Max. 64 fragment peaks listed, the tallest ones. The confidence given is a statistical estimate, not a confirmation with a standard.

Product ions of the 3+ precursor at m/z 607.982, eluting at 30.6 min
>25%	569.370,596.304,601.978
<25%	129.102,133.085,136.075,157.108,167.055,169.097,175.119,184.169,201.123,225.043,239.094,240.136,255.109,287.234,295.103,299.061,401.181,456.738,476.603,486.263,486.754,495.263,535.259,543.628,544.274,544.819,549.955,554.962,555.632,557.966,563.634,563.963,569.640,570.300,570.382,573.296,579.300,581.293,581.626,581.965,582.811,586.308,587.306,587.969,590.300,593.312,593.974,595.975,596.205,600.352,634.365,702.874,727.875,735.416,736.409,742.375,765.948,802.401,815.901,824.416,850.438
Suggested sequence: DRETRSARDTAQIFR
Confidence in the match: 90%
Modifications: none | Molecular formula: C74H124N28O26 | Matched intensity: 36% | Cleavages seen: 7 of 14 | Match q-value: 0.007 | Taxon: Homo sapiens | Observed mass: 1820.924 Da | Order taken from the database: R2-E3, T4-R5, S6-R8, A11-F14
Fragment assignments:
| m/z | ion |
|---|---|
| 601.978 | prec-H2O^3 |
| 569.640 | y14^3 |
| 175.119 | y1 |
| 850.438 | y7 |
| 735.416 | y6 |
| 486.754 | b8^2 |
| 255.109 | b2-NH3 |
| 495.263 | y8-NH3^2 |
| 824.416 | b14^2 |
| 401.181 | b3 |
| 815.901 | b14-NH3^2 |
| 742.375 | b13-NH3^2 |
| 702.874 | y12-NH3^2 |
| 582.811 | y10^2 |
| 535.259 | b9-H2O^2 |
| 157.108 | y1-H2O |
| 634.365 | y5 |

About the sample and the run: Source organism: Homo sapiens. Experimental condition: material: EBV-transformed B cell line, HLA-DQ peptidome. Take into account that no protease digestion was applied to these peptides. These are HCD spectra acquired on Q Exactive.